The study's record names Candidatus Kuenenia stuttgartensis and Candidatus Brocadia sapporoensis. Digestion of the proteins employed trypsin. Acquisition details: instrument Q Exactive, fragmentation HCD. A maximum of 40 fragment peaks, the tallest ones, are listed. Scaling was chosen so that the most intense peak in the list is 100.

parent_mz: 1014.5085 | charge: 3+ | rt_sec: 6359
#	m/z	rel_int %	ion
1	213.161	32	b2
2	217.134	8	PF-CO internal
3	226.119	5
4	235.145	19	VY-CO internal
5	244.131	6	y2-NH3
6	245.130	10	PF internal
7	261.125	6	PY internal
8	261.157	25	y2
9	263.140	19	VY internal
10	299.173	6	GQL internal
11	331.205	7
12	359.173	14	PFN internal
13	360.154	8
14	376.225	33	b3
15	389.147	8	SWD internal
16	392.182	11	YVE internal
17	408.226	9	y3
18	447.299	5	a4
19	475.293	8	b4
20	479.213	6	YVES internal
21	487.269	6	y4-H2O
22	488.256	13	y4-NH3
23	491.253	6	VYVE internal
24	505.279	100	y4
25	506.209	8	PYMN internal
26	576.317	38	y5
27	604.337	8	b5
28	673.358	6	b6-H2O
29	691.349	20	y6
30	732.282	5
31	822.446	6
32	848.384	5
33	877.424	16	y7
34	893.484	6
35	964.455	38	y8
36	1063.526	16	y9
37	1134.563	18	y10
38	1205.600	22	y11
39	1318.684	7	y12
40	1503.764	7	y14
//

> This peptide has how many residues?
Residues: 27.

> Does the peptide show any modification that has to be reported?
The answer is no.

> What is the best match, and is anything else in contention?
* IVYVESPYMNWGVGQLAAVSWDAPFNK (99%)

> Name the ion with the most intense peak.
Identity of m/z 505.279: y4 - the last 4 residues (PFNK), charge 1+.

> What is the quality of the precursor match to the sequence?
From the calculated m/z, 1014.5004, an error of +8.0 ppm follows.